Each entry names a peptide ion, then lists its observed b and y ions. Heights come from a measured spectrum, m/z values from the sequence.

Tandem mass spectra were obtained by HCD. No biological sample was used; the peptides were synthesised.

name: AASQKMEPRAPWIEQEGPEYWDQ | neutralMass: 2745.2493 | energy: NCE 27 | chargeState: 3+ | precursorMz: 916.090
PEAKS
143.08/7 b2
147.08/55 y1
230.11/7 b3
262.10/78 y2
358.17/7 b4
448.18/32 y3
486.27/5 b5
500.26/7 b9++
535.77/8 b10++
611.25/10 y4
617.31/11 b6
677.34/17 b12++
733.88/34 b13++
746.35/24 b7
798.40/29 b14++
837.34/10 y6
843.40/7 b8
862.43/36 b15++
894.36/13 y7
926.95/55 b16++
955.46/54 b17++
1068.51/100 b19++
1070.54/9 b10
1150.04/86 b20++
1243.08/26 b21++
1300.60/35 b22++
1353.67/7 b12
1466.76/5 b13
$$$$

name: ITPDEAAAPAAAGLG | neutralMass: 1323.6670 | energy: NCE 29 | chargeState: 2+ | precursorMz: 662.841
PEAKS
189.12/34 y2
215.14/30 b2
246.14/16 y3
317.18/12 y4
388.22/6 y5
427.22/2 b4
459.26/2 y6
556.31/100 y7
627.35/21 y8
698.34/20 b7
769.37/51 b8
866.43/4 b9
937.46/13 b10
1008.50/16 b11
1079.54/6 b12
1110.54/2 y13
1136.56/42 b13
$$$$

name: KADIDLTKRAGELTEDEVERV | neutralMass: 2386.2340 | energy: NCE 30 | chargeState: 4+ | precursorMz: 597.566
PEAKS
118.09/4 y1
251.65/7 y4++
274.19/17 y2
315.17/4 b3
373.69/7 y6++
403.23/65 y3
428.25/4 b4
471.27/6 b13+++
488.73/4 y8++
502.30/72 y4
504.95/15 b14+++
543.28/17 b5
544.28/7 y14+++
547.97/17 b15+++
585.34/4 b11++
586.31/41 b16+++
629.32/9 b17+++
631.34/52 y5
649.86/28 b12++
656.36/9 b6
705.36/4 b19+++
706.40/43 b13++
730.04/6 y19+++
746.37/100 y6
753.72/9 y20+++
756.92/48 b14++
757.41/37 b7
815.92/4 y14++
821.44/22 b15++
866.45/4 y15++
875.41/50 y7
878.96/30 b16++
943.48/19 b17++
976.46/9 y8
1057.53/20 b19++
$$$$

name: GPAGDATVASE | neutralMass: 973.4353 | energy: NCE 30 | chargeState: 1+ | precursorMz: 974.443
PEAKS
155.08/15 b2
226.12/30 b3
235.09/12 y2
283.14/9 b4
306.13/15 y3
398.17/100 b5
405.20/7 y4
469.20/45 b6
570.25/60 b7
669.32/57 b8
740.36/26 b9
827.39/11 b10
$$$$

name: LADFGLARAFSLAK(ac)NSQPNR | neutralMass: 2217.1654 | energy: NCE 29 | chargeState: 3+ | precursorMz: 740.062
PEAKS
175.12/8 y1
185.13/34 b2
300.16/39 b3
301.16/6 y5++
358.18/1 y6++
386.21/71 y3
422.74/1 b8++
443.23/8 y7++
447.22/4 b4
458.26/2 b9++
478.75/4 y8++
504.25/5 b5
514.27/13 y4
535.29/4 y9++
575.31/6 b11++
601.31/31 y5
617.33/4 b6
688.37/3 b7
715.35/61 y6
752.42/1 b14++
765.91/9 y13++
801.43/27 y14++
844.47/6 b8
852.96/3 b16++
857.97/17 y15++
885.45/34 y7
886.48/91 y16++
915.50/6 b9
956.49/30 y8
960.02/45 y17++
1017.53/100 y18++
1053.05/34 y19++
1062.57/12 b10
1069.57/5 y9
1149.61/17 b11
1156.61/6 y10
1262.69/9 b12
1303.68/1 y11
1333.73/13 b13
1374.71/1 y12
1503.83/4 b14
$$$$

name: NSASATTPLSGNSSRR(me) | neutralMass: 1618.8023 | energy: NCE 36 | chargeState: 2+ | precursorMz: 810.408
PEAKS
189.13/99 y1
202.08/100 b2
273.12/62 b3
360.15/33 b4
494.27/61 y9++
544.79/12 y10++
630.84/9 y12++
674.35/29 y13++
690.36/8 y6
709.87/15 y14++
753.39/12 y15++
987.53/58 y9
1088.58/10 y10
1431.68/27 b15
$$$$

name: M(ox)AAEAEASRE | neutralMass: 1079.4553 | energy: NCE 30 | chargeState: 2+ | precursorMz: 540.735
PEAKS
148.06/4 y1
219.08/83 b2
290.12/45 b3
304.16/3 y2
391.19/8 y3
419.16/18 b4
462.23/27 y4
467.21/9 b9++
490.20/5 b5
591.27/40 y5
662.31/78 y6
791.35/89 y7
862.39/100 y8
933.41/23 b9
$$$$

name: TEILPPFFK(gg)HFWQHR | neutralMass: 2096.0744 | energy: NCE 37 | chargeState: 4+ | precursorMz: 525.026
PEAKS
175.12/58 y1
231.10/82 b2
312.18/12 y2
344.18/53 b3
440.24/21 y3
455.73/12 y6++
457.27/20 b4
515.26/21 y10+++
547.61/22 y11+++
554.32/12 b5
576.79/12 y7++
626.32/56 y4
650.33/22 y8++
723.86/37 y9++
772.39/100 y10++
773.38/99 y5
820.92/49 y11++
910.44/58 y6
$$$$

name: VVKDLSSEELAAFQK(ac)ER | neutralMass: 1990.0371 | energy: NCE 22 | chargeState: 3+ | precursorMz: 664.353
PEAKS
175.12/10 y1
199.14/8 b2
301.67/6 y4++
304.16/19 y2
375.20/31 y5++
410.72/21 y6++
429.73/1 b8++
446.24/21 y7++
474.27/37 y3
494.25/28 b9++
502.78/10 y8++
550.80/44 b10++
555.35/7 b5
567.30/2 y9++
586.31/52 b11++
602.33/60 y4
621.83/35 b12++
642.38/4 b6
695.37/10 b13++
729.41/1 b7
749.39/100 y5
759.40/11 b14++
820.43/96 y6
844.45/6 b15++
858.46/7 b8
891.47/55 y7
896.96/3 y15++
908.97/6 b16++
987.50/42 b9
1004.55/9 y8
1100.58/15 b10
1133.59/1 y9
1171.62/14 b11
1242.66/15 b12
1389.73/1 b13
$$$$

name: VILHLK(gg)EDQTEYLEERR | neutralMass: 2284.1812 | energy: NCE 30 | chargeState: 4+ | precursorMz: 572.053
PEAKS
166.11/6 y2++
175.12/3 y1
213.16/12 b2
230.63/5 y3++
331.22/2 y2
409.77/2 b6++
433.23/6 y6++
460.26/2 y3
463.30/2 b4
497.75/4 y7++
548.28/18 y8++
570.61/2 y12+++
576.39/2 b5
589.31/2 y4
608.30/4 y13+++
612.30/17 y9++
653.99/52 y14+++
669.82/13 y10++
691.68/100 y15+++
729.38/49 y16+++
734.34/16 y11++
855.41/17 y12++
911.95/33 y13++
913.47/2 b14++
980.48/6 y14++
$$$$

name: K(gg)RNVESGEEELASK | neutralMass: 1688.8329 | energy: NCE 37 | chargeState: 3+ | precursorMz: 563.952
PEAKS
147.11/32 y1
234.14/90 y2
257.15/8 b3++
305.18/100 y3
306.68/28 b4++
371.20/20 b5++
399.25/11 b2
414.72/8 b6++
418.27/60 y4
507.75/4 b8++
513.29/69 b3
547.31/52 y5
612.36/76 b4
676.35/81 y6
741.40/73 b5
805.39/35 y7
828.43/19 b6
862.42/57 y8
885.45/27 b7
949.45/96 y9
1014.50/13 b8
1078.49/9 y10
1272.58/6 b10
$$$$

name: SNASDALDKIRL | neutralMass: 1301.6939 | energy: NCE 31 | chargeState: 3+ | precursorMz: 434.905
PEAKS
132.10/58 y1
202.08/66 b2
265.19/7 y4++
273.12/8 b3
288.20/22 y2
322.71/13 y5++
379.25/36 y6++
401.29/23 y3
414.77/55 y7++
472.28/56 y8++
515.80/80 y9++
529.38/51 y4
551.32/100 y10++
608.34/17 y11++
644.41/85 y5
757.49/45 y6
828.53/21 y7
943.56/18 y8
1030.59/7 y9
$$$$

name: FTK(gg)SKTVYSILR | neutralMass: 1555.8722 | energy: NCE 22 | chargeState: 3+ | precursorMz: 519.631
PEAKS
175.12/5 y1
249.12/21 b2
288.20/6 y2
326.19/17 y5++
353.70/9 b5++
375.73/6 y6++
401.29/10 y3
404.22/16 b6++
426.25/6 y7++
453.76/44 b7++
488.32/55 y4
491.26/8 b3
533.82/20 y9++
535.29/21 b8++
578.29/4 b4
578.80/6 b9++
635.35/5 b10++
651.38/100 y5
654.89/94 y10++
705.41/46 y11++
706.39/20 b5
750.45/21 y6
807.44/12 b6
851.50/12 y7
906.50/13 b7
$$$$

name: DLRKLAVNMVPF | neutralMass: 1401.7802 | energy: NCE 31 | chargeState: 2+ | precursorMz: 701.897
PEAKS
229.12/1 b2
263.14/100 y2
362.21/2 y3
385.22/2 b3
398.76/1 b7++
455.78/2 b8++
521.30/13 b9++
570.83/11 b10++
626.40/2 b5
697.44/4 b6
796.50/6 b7
910.55/3 b8
1041.59/9 b9
1140.66/50 b10
$$$$